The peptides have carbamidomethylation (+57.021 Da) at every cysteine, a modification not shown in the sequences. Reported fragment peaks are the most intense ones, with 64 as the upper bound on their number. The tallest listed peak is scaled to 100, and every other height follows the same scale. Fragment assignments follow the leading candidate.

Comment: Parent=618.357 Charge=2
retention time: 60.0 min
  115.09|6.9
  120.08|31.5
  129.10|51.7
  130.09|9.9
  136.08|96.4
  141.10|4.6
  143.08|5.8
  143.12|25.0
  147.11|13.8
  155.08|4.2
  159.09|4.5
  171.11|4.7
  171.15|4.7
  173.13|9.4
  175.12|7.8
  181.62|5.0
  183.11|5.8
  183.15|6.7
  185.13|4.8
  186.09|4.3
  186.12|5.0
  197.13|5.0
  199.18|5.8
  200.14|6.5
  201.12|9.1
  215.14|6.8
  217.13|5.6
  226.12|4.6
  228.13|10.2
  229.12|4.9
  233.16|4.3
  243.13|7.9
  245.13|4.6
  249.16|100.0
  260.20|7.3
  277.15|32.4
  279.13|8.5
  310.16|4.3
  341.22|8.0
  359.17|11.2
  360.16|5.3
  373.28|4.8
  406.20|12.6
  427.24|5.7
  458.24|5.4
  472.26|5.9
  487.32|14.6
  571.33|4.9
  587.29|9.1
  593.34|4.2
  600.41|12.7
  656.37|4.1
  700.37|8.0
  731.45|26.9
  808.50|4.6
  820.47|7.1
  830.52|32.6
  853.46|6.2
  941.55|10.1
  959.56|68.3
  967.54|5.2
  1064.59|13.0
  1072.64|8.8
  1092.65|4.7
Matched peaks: 147.11: y(1) | 260.20: y(2) | 373.28: y(3) | 487.32: y(4) | 600.41: y(5) | 731.45: y(6) | 830.52: y(7) | 959.56: y(8) | 1072.64: y(9) | 277.15: b(2) | 406.20: b(3) | 129.10: y(1)-H2O | 130.09: y(1)-NH3 | 941.55: y(8)-H2O | 249.16: a(2) | 200.14: internal LN-CO | 201.12: internal EV-CO | 215.14: internal LE-CO | 228.13: internal LN | 229.12: internal EV | 243.13: internal LE | 341.22: internal LNI | 359.17: internal MLN | 360.16: internal EVM | 458.24: internal VMLN | 472.26: internal MLNI | 136.08: imm(Y)
Sequence: YLEVMLNIIK
Probability: 0.99
Calculated monoisotopic mass: 1234.6995 Da
Intensity explained: 69%
Neutral mass: 1234.699 Da

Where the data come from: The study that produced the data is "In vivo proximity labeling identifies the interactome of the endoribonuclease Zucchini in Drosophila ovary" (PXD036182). organism=Drosophila melanogaster. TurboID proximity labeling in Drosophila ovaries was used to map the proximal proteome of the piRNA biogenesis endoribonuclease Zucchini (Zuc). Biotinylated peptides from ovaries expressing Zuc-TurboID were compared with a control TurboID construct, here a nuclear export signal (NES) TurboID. Sample details: material: ovary; genotype: transgenic Zucchini-TurboID; treatment: bait: Zucchini-TurboID; extract: streptavidin-enriched biotinylated peptides. Proteolytic enzyme: trypsin. Which instrument and fragmentation? Orbitrap Eclipse and HCD.